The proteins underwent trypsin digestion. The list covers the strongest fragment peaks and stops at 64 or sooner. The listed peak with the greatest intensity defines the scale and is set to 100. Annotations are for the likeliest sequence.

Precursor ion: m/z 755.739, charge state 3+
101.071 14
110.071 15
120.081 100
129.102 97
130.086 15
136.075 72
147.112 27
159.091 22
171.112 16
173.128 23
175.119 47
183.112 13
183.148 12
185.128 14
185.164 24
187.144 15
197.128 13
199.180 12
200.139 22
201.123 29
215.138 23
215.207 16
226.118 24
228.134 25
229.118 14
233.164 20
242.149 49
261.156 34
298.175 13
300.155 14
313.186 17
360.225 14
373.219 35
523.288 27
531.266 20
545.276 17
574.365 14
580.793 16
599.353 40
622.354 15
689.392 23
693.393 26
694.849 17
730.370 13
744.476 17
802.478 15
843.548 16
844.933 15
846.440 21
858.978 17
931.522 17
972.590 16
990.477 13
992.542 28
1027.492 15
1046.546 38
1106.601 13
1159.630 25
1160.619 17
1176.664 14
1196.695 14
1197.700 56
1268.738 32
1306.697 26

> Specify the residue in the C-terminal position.
R (arginine).

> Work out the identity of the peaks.
immonium F: 120.08
immonium Y: 136.08
y(1): 175.12
b(2)-17: 183.11
b(2): 200.14
internal PSI: 298.18
y(5): 574.37
y(6): 689.39
y(7): 802.48
b(8): 846.44
y(15)^2+: 858.98
y(8): 931.52
y(9): 1046.55
y(10): 1159.63
y(11): 1306.70

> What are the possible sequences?
#1 AKDYAPSIIFIDEIDTIGKR - near certain